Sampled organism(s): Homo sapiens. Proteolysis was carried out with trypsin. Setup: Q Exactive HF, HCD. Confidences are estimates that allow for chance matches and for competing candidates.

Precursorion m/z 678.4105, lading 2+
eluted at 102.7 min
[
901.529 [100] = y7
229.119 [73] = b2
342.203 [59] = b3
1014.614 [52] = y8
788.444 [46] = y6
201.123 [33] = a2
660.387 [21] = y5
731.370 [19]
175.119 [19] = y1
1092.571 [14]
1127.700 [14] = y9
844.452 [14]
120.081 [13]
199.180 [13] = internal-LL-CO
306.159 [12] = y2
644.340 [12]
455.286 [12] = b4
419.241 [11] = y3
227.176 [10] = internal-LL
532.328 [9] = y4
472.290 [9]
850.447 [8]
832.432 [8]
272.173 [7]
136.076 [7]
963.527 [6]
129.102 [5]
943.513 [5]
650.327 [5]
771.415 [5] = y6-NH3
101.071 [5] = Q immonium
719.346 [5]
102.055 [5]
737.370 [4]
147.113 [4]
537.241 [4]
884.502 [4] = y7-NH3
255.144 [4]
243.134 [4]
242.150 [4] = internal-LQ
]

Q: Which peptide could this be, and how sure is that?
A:
* DLLILQQLLMR - 99%

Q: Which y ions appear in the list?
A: y1, y2, y3, y4, y5, y6, y7, y8 and y9.

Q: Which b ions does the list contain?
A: b2, b3 and b4.

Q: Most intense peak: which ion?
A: For m/z 901.529, the assignment is y7: the last 7 residues (LQQLLMR), charge 1+.

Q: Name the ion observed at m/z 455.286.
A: That's b4 at m/z 455.286, in other words the first 4 residues (DLLI), charge 1+.